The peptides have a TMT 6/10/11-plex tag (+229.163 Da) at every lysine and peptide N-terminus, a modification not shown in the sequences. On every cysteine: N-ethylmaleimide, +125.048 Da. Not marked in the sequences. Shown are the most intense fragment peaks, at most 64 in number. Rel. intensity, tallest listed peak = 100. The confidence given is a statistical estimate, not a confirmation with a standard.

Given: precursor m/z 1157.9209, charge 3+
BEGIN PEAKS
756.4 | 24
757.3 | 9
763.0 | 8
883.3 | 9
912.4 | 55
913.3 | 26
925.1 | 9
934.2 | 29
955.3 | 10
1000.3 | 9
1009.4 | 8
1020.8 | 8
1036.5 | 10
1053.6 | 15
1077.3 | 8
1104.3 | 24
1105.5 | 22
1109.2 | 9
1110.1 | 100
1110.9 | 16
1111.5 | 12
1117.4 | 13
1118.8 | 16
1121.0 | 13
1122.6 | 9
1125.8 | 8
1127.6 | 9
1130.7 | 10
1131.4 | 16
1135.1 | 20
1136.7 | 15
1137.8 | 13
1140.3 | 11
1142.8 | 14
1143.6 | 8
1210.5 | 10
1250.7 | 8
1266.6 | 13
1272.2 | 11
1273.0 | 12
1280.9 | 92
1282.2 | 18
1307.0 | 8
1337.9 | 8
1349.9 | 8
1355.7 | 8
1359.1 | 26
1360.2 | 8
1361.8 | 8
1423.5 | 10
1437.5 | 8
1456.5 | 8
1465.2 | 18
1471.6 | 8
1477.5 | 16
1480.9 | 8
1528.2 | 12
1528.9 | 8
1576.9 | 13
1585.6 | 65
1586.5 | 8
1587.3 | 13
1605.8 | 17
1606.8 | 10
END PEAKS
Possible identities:
- NSLPDALLPNLLDRTPNEEIDHQNDDQR (prob. 0.90)
Modifications: only the fixed ones
Calculated monoisotopic mass: 3470.7229 Da
Precursor error: +5.2 ppm
Cleavages seen: 8 of 27
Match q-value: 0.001
From protein: Dedicator of cytokinesis protein 7 (Dock7, Q8R1A4)
Protein's organism: Mus musculus
Measured neutral mass: 3470.741 Da
Order not fixed by the main ion series: N1-L3, P4-D5, A6-L7, P9-D13, R14-D21, H22-D25, Q27-R28
Matched peaks:
BEGIN PEAKS
756.4 | 24 [b5]
757.3 | 9 [b5 13C]
763.0 | 8 [?]
883.3 | 9 [?]
912.4 | 55 [y7]
913.3 | 26 [y7 13C]
925.1 | 9 [?]
934.2 | 29 [y15++]
955.3 | 10 [?]
1000.3 | 9 [?]
1009.4 | 8 [y8-H2O]
1020.8 | 8 [?]
1036.5 | 10 [?]
1053.6 | 15 [b8]
1077.3 | 8 [?]
1104.3 | 24 [?]
1105.5 | 22 [?]
1109.2 | 9 [?]
1110.1 | 100 [?]
1110.9 | 16 [?]
1111.5 | 12 [?]
1117.4 | 13 [?]
1118.8 | 16 [?]
1121.0 | 13 [?]
1122.6 | 9 [?]
1125.8 | 8 [?]
1127.6 | 9 [?]
1130.7 | 10 [?]
1131.4 | 16 [?]
1135.1 | 20 [?]
1136.7 | 15 [?]
1137.8 | 13 [?]
1140.3 | 11 [?]
1142.8 | 14 [?]
1143.6 | 8 [?]
1210.5 | 10 [y20++]
1250.7 | 8 [?]
1266.6 | 13 [y21++]
1272.2 | 11 [?]
1273.0 | 12 [?]
1280.9 | 92 [b21++]
1282.2 | 18 [?]
1307.0 | 8 [?]
1337.9 | 8 [?]
1349.9 | 8 [?]
1355.7 | 8 [?]
1359.1 | 26 [y23++]
1360.2 | 8 [?]
1361.8 | 8 [?]
1423.5 | 10 [?]
1437.5 | 8 [?]
1456.5 | 8 [?]
1465.2 | 18 [y25++]
1471.6 | 8 [?]
1477.5 | 16 [?]
1480.9 | 8 [?]
1528.2 | 12 [b25++]
1528.9 | 8 [?]
1576.9 | 13 [?]
1585.6 | 65 [b26++]
1586.5 | 8 [?]
1587.3 | 13 [?]
1605.8 | 17 [b13]
1606.8 | 10 [b13 13C]
END PEAKS

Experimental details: organism=Mus musculus. Proteins were cut into peptides with trypsin. Spectra from LTQ Orbitrap Velos, fragmentation method CID. Fragment tolerance: 0.5 m/z.